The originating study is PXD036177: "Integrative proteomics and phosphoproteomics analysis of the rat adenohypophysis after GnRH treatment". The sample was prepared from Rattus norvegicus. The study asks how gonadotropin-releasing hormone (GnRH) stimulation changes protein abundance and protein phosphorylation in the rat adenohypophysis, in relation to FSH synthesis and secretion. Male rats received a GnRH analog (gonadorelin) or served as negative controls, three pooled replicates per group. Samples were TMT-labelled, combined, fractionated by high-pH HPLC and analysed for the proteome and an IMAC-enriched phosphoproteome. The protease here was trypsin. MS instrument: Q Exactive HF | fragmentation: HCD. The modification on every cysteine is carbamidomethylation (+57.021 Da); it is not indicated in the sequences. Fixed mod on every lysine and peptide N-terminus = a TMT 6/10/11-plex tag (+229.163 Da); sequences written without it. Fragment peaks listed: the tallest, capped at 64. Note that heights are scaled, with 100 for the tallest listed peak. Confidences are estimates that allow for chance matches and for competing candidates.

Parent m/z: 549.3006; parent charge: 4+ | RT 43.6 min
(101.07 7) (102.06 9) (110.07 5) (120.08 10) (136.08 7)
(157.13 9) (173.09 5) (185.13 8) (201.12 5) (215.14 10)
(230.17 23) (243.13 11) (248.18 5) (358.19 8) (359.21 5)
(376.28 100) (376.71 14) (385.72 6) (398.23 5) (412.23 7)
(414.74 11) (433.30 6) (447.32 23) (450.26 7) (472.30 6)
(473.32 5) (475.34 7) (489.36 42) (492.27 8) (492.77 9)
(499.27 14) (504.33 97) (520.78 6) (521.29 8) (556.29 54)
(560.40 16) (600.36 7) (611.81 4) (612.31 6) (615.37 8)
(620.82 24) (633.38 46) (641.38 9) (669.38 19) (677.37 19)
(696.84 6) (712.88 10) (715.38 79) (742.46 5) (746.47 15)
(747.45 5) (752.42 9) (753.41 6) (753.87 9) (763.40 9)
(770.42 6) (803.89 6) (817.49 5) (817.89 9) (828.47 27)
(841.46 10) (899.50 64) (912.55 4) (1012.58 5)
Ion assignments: 101.07 (imm Q) | 102.06 (imm E) | 230.17 (cleaved tag) | 376.28 (y1) | 489.36 (y2) | 499.27 (b3) | 520.78 (y7(2+)) | 556.29 (b4) | 560.40 (y3) | 611.81 (y9-18(2+)) | 612.31 (y9-17(2+)) | 620.82 (y9(2+)) | 641.38 (a5) | 669.38 (b5) | 677.37 (y10(2+)) | 712.88 (y11(2+)) | 752.42 (b6-18) | 763.40 (y12(2+)) | 770.42 (b6) | 841.46 (b7)
Possible identities:
  GPDGLTALEATDNQAIK with a sodium ion in place of a proton (+21.982 Da) (unlocalised) - probable, 90%
Protein match: Myotrophin (Mtpn, P62775)
Location: 98-114
Species: Rattus norvegicus